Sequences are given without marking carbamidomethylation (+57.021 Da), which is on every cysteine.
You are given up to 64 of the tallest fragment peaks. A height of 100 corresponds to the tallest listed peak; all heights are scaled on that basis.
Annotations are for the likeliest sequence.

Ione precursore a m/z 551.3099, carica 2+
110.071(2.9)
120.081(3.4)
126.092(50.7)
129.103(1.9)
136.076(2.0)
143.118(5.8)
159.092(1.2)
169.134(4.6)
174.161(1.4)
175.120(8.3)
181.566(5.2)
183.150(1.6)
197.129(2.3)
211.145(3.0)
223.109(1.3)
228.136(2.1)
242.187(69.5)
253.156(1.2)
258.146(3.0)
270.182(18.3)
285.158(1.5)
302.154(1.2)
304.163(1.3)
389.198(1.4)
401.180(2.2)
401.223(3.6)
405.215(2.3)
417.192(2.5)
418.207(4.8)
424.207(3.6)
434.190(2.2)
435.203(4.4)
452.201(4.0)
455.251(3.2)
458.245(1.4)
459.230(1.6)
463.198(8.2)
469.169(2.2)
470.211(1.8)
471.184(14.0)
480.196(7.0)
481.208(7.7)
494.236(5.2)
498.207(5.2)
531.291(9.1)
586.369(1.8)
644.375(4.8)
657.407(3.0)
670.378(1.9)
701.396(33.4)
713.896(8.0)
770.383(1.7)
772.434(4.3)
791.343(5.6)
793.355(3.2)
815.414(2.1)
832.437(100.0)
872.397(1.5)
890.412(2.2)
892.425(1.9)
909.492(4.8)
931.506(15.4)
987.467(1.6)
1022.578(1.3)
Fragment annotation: y1 175.12 | y2 304.16 | y3 418.21 | y4 531.29 | y5 644.38 | y6 701.40 | y7 832.44 | y8 931.51 | b2 270.18 | b3 401.22 | b4 458.25 | y3-NH3 401.18 | y7-NH3 815.41 | b2-NH3 253.16 | b8-H2O 909.49 | b8-H2O++ 455.25 | a1 143.12 | a2 242.19 | IN internal 228.14 | MGL internal 302.15 | immonium K(ac)-NH3 126.09
Interpretation: K[Acetyl]VMGLINER
Match probability: 99%
Modified residues: acetylation on K1 | Formula: C47H84N14O14S | Theoretical neutral mass: 1100.6012 Da | Mass error: +3.7 ppm | Cleavages seen: 8 of 8 | Protein: U3 small nucleolar RNA-associated protein 6 (UTP6, Q02354) | Location: 201-209 | Organism: Saccharomyces cerevisiae | Precursor neutral mass: 1100.605 Da | Order not fixed by the main ion series: none

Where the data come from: Species sampled: Saccharomyces cerevisiae. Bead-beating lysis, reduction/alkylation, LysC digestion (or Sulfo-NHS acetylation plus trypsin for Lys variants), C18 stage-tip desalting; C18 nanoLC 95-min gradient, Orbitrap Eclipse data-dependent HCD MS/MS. Conditions of this sample: material: cells; medium: medium lacking leucine and uracil. The digest was prepared with trypsin. Peptides were fragmented with HCD and the spectra were recorded on Orbitrap Eclipse.